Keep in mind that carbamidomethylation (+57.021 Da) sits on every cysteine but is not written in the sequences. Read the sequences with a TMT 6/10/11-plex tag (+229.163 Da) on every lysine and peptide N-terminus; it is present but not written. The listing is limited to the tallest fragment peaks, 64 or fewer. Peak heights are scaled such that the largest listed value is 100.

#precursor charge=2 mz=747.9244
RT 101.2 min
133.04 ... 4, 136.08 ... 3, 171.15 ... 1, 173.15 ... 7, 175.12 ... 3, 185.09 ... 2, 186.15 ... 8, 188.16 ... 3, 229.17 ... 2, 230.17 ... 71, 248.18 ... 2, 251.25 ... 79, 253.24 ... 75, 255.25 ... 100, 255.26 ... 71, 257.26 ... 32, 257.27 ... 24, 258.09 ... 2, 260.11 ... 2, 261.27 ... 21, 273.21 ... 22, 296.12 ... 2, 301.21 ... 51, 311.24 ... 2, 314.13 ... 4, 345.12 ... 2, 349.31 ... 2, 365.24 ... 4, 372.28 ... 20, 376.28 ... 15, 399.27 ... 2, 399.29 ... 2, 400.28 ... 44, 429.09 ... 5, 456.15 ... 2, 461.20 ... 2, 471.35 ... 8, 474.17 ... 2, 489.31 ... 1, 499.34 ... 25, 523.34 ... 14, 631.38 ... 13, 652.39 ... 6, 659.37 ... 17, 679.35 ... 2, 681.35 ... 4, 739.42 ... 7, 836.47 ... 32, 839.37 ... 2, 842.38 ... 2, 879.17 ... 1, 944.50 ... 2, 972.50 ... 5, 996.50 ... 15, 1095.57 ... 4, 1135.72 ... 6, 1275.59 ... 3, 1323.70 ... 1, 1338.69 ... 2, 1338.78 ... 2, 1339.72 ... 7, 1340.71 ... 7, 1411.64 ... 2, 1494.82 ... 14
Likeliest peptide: AVVCPSEFK
Match probability: 99%
Modified residues: only the fixed ones; Monoisotopic mass: 1493.8318 Da; Precursor error: +1.6 ppm; Explained intensity: 43%; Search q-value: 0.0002; Source protein: Medium-chain acyl-CoA ligase ACSF2, mitochondrial (A0A3Q2E2I4); Protein positions: 172-180; Species: Cyprinodon variegatus; Precursor neutral mass: 1493.834 Da; Order taken from the database: none
Peak identities: y1 376.28, y2 523.34, y3 652.39, y4 739.42, y5 836.47, y6 996.50, y7 1095.57, b1 301.21, b2 400.28, b3 499.34, b4 659.37, b7 972.50, a1 273.21, a2 372.28, a3 471.35, a4 631.38, internal-PSE-H2O 296.12, internal-PSE 314.13, internal-CPS 345.12, internal-PSEF 461.20, internal-CPSE 474.17, imm(C(cam)) 133.04, cleaved tag 230.17

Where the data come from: Species of origin: Cyprinodon variegatus. Recorded for this sample: run type: fraction series; material: liver; sex: male; TMT mix: 5 ethinyl estradiol 100 ng/L pools and 5 solvent control (DMSO) pools; time: 7 days exposure. Peptides were generated by digestion with trypsin. Mass spectrometer: LTQ Orbitrap Elite.